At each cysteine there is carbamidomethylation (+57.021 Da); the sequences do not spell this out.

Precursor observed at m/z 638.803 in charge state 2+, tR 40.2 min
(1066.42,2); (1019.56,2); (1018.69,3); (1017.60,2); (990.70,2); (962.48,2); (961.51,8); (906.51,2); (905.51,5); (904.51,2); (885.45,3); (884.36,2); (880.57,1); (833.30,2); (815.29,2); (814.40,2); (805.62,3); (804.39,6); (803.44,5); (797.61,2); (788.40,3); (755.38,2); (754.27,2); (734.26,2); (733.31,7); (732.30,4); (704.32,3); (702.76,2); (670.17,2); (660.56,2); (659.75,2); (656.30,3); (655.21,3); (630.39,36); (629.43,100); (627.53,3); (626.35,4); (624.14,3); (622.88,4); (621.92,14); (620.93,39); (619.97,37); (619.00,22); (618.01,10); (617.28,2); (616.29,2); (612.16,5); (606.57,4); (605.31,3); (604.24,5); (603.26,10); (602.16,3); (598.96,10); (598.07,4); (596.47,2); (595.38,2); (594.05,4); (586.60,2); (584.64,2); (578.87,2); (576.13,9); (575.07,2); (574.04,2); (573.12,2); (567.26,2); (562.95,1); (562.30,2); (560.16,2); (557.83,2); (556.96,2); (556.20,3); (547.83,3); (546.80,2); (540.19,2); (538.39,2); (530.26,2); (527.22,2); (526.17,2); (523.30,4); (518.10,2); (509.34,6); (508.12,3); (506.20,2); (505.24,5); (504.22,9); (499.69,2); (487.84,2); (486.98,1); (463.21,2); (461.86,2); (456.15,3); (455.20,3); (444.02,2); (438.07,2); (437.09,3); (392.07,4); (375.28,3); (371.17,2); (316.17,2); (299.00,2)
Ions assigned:
392.07	y3 +NMK
463.21	y4 +A
576.13	y5 +I
704.32	y6 +Q
961.51	y8 +QE
885.45	b7
556.20	b4-NH3
629.43	precursor-H2O++
962.48	y8 isotope
Candidate: WEQEQIANMK
Est. probability: 98%
Mods: none
Formula: C55H85N15O18S
Theoretical neutral mass: 1275.5918 Da
Share of listed intensity explained: 25%
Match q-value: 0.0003
Stretches of unproven order: W1-E2, Q3-E4, N8-K10

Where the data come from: Protein digestion was performed with trypsin. Fragmented using CID. Fragment masses are of low resolution, good to about 0.5 m/z.